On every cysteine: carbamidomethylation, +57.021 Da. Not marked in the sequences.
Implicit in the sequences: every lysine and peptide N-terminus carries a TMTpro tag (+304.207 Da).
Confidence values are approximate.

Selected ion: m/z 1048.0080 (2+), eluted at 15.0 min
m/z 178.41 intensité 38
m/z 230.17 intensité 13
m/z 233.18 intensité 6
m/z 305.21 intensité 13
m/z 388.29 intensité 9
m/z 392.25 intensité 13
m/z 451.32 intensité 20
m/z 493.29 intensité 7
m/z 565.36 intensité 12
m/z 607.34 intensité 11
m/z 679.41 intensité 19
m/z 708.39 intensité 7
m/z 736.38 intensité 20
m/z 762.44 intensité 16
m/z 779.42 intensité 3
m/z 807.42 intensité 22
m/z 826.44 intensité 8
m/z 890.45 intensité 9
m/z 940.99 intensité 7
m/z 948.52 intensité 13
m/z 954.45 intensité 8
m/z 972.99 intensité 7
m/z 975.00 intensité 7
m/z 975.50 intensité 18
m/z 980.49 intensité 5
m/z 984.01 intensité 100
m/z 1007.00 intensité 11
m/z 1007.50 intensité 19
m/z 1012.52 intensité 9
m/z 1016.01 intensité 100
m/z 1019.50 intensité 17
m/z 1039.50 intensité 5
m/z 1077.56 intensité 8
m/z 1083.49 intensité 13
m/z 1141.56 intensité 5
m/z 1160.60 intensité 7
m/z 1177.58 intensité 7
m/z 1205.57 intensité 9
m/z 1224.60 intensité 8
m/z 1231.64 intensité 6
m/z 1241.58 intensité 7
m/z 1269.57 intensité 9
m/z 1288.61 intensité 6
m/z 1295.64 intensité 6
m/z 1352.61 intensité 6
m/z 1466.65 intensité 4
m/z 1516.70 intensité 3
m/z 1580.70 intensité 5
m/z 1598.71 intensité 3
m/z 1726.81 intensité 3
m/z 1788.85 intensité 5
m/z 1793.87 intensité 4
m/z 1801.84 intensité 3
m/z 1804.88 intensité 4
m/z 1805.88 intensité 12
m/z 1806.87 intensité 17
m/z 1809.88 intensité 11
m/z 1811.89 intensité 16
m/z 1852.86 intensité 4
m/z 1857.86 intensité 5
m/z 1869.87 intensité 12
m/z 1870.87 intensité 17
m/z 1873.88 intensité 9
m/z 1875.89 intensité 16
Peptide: STNEAM(ox)EWM(ox)NNK (prob. 0.99)
PTMs: oxidation on M6 and oxidation on M9
Monoisotopic mass: 2094.0007 Da
Mass error: +0.3 ppm
Matched intensity: 51%
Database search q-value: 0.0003
Protein's organism: Homo sapiens
Neutral mass: 2094.001 Da
Order taken from the database: none
Peaks accounted for: 305.21 [intact tag]; 392.25 [b1]; 451.32 [y1]; 493.29 [b2]; 565.36 [y2]; 607.34 [b3]; 679.41 [y3]; 708.39 [a4]; 736.38 [b4]; 762.44 [y4-64]; 779.42 [a5]; 807.42 [b5]; 826.44 [y4]; 890.45 [b6-64]; 948.52 [y5-64]; 954.45 [b6]; 1012.52 [y5]; 1016.01 [p-64(2+)]; 1019.50 [b7-64]; 1039.50 [p-17(2+)]; 1077.56 [y6-64]; 1083.49 [b7]; 1141.56 [y6]; 1205.57 [b8-64]; 1224.60 [y7-64]; 1241.58 [a8]; 1269.57 [b8]; 1288.61 [y7]; 1295.64 [y8-64]; 1352.61 [b9-64]; 1466.65 [b10-64]; 1580.70 [b11-64]

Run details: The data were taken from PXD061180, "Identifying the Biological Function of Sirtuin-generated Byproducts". The origin of the sample is Homo sapiens. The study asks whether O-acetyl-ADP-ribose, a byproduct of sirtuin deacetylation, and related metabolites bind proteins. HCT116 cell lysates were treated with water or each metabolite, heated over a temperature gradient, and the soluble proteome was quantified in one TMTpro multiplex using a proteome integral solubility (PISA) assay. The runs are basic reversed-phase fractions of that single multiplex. Recorded for this sample: strain: HCT116; material: cell lysate; extract: soluble fraction after 48-58 °C heat gradient; multiplexed treatments: water control, O-acetyl-ADP-ribose, ADP-ribose, nicotinamide, NAD, AMP (1 mM each). Digestion protease: trypsin. MS/MS on Orbitrap Fusion Lumos, fragmentation by HCD.